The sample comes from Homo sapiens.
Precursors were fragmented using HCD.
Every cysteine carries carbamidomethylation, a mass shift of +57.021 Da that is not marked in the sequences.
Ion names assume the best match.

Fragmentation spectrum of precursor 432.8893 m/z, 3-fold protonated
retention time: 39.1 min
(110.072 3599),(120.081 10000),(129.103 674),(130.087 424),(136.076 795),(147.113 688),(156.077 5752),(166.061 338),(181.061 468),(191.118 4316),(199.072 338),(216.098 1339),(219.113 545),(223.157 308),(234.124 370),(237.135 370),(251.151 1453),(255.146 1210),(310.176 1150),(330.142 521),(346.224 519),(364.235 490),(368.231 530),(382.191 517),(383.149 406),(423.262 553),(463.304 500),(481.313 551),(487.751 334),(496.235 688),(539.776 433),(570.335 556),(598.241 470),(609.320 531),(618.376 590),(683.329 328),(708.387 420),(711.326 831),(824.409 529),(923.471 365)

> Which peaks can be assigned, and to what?
Imm-F (120.081); y1 (156.077); a2 (191.118); Imm-H (110.072); int(HL) (251.151); int(SQ) (216.098); y2 (255.146); int(NMHL) (496.235); y5 (618.376); y4 (481.313); b2 (219.113); y3 (368.231); int(SQN) (330.142); int(MHL) (382.191); y4-H2O (463.304); int(HLI) (364.235); y9²⁺ (539.776); int(NMH) (383.149); y2-H2O (237.135); y8-NH3²⁺ (487.751); int(HL-CO) (223.157)

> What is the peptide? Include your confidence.
AFSQNMHLIVH
Confidence: 0.99

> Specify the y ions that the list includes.
y1, y2, y3, y4, y5 and y9.